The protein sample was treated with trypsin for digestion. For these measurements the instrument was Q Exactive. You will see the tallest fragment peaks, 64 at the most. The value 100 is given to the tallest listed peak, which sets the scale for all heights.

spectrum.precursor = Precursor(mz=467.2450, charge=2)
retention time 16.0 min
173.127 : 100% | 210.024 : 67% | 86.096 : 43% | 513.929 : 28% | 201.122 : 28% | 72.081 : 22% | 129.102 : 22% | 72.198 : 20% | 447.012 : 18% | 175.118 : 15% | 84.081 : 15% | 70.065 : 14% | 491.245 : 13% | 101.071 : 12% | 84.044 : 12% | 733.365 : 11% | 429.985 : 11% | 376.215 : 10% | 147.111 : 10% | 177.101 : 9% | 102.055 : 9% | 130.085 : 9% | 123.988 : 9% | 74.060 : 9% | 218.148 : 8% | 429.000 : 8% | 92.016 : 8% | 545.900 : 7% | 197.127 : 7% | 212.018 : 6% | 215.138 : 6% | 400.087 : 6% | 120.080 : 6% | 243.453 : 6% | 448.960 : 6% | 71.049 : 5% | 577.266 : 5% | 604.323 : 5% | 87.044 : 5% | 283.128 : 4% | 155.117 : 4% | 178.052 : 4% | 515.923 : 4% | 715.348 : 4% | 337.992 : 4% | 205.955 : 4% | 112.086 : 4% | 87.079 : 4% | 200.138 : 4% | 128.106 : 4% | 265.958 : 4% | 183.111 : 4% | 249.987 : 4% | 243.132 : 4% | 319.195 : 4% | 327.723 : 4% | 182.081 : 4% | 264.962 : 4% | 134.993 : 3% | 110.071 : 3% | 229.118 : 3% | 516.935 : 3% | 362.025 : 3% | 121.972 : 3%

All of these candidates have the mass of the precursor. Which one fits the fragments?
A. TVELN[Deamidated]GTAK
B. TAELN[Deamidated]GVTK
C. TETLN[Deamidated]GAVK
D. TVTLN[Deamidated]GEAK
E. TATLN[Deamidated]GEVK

Final answer: A, TVELN[Deamidated]GTAK. Matched b and y fragment ions: 8 for A, 1 for B, 1 for C, 4 for D and 1 for E.

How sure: 99%
Ions assigned:
147.111	y1
218.148	y2
319.195	y3
376.215	y4
491.245	y5
604.323	y6
733.365	y7
201.122	b2
129.102	y1-H2O
130.085	y1-NH3
200.138	y2-H2O
183.111	b2-H2O
74.060	a1
173.127	a2
72.081	imm(V)
84.044	imm(E-H2O)
84.081	imm(K-NH3)
86.096	imm(L/I)
102.055	imm(E)